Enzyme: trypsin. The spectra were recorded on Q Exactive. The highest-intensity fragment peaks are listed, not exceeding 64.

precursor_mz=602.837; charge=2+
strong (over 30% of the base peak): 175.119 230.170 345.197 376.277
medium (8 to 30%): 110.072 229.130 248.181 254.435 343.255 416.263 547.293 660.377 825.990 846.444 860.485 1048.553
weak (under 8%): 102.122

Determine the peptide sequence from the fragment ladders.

The precursor at m/z 602.837, charge 2+, has a neutral mass of 1203.659 Da.

The y ladder begins at 19.018 (water plus a proton) and is read from the C-terminus:
y1 175.119: +156.101 = R
y? 416.263: +241.144 = a mass that would fit L/I + Q
y? 860.485: +444.222 = a gap that this step does not resolve
The whole peptide (MH+) lies 344.18 above the last y ion, matching D with the terminal +229.16

b ladder as read from the N-terminus, with a proton (1.007) as the base:
b1 345.197: +344.190 = D with the terminal +229.16
b3 547.293: +202.096 = a mass that would fit A + M, or T + T
b4 660.377: +113.084 = L/I
b? 846.444: +186.067 = a mass that would fit W, or A + D, or E + G
MH+ minus water minus the last b ion: 340.21 = a gap that this step does not resolve

Joining the ladders at b 660.377 and y 416.263: 129.03 = E
Joining the ladders at b 846.444 and y 416.263: 57.03 = G
Joining the ladders at b 846.444 and y 175.119: 184.11 = a mass that would fit A + L/I

Together the steps give [TMT6plex]-D[202.096]LEG[184.11]R, with each open stretch written as its mass. L stands for leucine or isoleucine, which have the same mass.

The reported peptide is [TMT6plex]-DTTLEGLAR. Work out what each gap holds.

202.096 = TT (calculated 202.095)
184.11 = LA (calculated 184.121)
Its calculated mass is 1203.666 Da, and the precursor gives 1203.659.

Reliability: confident
Marked peaks: [(230.170, "intact tag"), (175.119, "y1"), (345.197, "b1"), (547.293, "b3"), (846.444, "b6"), (860.485, "y8"), (416.263, "y4"), (660.377, "b4"), (229.130, "y2-NH3")]